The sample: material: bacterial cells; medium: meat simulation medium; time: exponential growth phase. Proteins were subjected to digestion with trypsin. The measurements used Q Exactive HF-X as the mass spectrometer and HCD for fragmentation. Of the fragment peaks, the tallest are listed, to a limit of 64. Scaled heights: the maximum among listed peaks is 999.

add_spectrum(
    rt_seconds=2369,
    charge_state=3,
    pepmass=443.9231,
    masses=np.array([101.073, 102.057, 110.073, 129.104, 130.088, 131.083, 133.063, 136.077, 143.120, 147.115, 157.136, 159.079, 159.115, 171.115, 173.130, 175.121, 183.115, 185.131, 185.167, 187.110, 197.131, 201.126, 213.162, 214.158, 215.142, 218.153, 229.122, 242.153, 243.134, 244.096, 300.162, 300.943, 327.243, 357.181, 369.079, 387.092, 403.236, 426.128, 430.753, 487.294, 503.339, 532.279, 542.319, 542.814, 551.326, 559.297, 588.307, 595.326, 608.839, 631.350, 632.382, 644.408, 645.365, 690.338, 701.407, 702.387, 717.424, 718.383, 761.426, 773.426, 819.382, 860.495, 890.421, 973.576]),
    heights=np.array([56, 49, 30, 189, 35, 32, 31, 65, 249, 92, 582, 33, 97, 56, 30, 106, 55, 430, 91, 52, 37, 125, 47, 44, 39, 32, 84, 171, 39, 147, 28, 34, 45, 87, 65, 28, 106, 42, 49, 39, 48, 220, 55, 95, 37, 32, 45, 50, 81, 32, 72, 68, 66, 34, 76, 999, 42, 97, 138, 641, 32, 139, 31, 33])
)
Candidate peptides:
1. LDQIVEESLRK - 99%
Mods: none; Mass error: +13.1 ppm; Explained intensity: 22%; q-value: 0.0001; From protein: Phosphate ABC transporter ATP-binding protein PstB (pstB, A0AAW9K905); Position in protein: 123-133; Taxon: Carnobacterium maltaromaticum; Neutral mass: 1328.747 Da; Order not shown by the fragments: S8-R10
Peak annotations:
- 101.07: immonium Q
- 102.06: immonium E
- 129.10: y1-H2O
- 130.09: y1-NH3
- 147.12: y1
- 201.13: a2
- 229.12: b2
- 357.18: b3
- 430.75: y7^2
- 487.29: y8^2
- 503.34: y4
- 542.32: y9-H2O^2
- 542.81: y9-NH3^2
- 551.33: y9^2
- 608.84: y10^2
- 632.38: y5
- 761.43: y6
- 860.50: y7
- 973.58: y8